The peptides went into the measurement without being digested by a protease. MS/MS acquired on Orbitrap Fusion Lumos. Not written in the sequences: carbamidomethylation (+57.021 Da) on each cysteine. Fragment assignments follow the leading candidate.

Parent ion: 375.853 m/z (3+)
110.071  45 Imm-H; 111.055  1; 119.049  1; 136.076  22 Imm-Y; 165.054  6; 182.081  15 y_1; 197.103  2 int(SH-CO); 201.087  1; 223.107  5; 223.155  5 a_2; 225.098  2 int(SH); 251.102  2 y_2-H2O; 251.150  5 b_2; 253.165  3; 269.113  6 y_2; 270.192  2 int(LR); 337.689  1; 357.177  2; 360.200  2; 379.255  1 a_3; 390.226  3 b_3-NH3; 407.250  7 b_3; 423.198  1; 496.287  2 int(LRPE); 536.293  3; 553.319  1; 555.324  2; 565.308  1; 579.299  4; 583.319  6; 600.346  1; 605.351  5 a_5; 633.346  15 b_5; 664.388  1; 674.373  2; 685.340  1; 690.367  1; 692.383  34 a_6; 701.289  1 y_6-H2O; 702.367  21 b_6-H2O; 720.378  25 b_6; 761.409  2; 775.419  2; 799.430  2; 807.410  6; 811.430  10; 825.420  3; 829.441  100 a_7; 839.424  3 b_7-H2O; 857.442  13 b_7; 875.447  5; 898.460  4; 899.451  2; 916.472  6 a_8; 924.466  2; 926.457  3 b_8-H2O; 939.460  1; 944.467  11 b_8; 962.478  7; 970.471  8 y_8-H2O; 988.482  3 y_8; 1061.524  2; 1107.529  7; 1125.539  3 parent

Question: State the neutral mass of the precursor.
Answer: 1124.537 Da = 3 × (m/z − 1.00728).

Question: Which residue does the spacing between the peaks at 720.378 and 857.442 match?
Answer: A difference of 137.064 is observed; it matches histidine (H), residue mass 137.059.

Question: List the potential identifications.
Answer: HLRPESHSY
Assignment confidence: confident
Could also be: -

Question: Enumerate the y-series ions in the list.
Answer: y1, y2 and y8.

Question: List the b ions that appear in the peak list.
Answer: b2, b3, b5, b6, b7 and b8.